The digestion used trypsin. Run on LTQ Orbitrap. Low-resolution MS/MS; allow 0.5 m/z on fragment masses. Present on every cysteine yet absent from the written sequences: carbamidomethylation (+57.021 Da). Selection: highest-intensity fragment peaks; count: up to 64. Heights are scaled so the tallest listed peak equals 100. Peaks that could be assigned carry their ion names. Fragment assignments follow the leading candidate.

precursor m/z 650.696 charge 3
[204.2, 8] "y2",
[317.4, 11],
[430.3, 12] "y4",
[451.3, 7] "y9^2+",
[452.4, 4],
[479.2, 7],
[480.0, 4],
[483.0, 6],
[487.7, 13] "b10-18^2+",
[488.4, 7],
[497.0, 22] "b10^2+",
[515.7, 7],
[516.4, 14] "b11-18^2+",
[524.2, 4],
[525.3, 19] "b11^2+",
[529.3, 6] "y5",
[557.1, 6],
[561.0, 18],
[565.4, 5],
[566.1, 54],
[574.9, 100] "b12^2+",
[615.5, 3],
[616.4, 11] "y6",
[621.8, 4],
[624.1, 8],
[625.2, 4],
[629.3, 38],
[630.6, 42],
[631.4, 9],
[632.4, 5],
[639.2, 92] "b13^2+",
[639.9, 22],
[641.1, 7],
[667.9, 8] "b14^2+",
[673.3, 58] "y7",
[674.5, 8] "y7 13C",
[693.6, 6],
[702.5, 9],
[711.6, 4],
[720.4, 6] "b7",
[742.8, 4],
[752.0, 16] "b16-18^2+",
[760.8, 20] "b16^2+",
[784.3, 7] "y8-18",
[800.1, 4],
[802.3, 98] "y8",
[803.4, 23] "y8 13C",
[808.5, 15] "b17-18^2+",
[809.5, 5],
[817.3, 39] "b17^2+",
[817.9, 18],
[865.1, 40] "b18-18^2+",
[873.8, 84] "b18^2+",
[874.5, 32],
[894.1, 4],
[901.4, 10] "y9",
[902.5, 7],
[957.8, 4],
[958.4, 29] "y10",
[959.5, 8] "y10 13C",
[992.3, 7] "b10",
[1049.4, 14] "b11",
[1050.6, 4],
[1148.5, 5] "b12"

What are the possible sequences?
TPVHTIASNAGVEGSVIIGK - 99%

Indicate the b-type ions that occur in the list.
b7, b10, b11, b12, b13, b14, b16, b17 and b18.